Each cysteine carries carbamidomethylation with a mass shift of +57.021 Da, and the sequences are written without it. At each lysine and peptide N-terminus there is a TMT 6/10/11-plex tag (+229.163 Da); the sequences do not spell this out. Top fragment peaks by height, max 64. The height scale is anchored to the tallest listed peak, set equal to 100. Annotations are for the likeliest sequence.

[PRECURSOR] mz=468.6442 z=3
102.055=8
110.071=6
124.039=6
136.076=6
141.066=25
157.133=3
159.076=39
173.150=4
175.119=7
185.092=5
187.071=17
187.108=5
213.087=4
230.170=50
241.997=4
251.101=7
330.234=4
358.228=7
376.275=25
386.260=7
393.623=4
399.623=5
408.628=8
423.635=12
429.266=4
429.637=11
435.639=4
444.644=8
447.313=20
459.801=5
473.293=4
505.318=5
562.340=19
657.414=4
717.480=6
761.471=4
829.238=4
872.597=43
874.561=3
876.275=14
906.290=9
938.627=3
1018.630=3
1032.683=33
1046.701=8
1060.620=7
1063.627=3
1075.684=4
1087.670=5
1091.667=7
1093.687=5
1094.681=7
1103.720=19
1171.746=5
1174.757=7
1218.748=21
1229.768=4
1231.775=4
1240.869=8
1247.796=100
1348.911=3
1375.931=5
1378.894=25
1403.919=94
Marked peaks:
  376.275 y1 +K
  505.318 y2 +E
  1032.683 y5 +GLK
  1103.720 y6 +A
  429.266 b3 +AAG
  1403.919 parent
  102.055 E immonium
  230.170 cleaved tag
Top hit: AAGLKEK
Assignment confidence: 0.90
Other candidates: none
PTMs: only the fixed ones; Molecular formula: C55[13C]12H117N12[15N]3O16; Theoretical neutral mass: 1402.9116 Da; Precursor mass error: -0.6 ppm; Share of listed intensity explained: 29%; Backbone bonds with an ion: 5 of 6; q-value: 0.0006

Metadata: The sample was prepared from Homo sapiens. Recorded for this sample: material: esophageal biopsy; multiplexed: Barrett's esophagus, paired adjacent normal and non-Barrett's control biopsies. The peptides come from proteins digested with trypsin. The measurements were made on Q Exactive HF-X. Where isotope peaks gave a fragment's charge, it was converted to its singly charged m/z.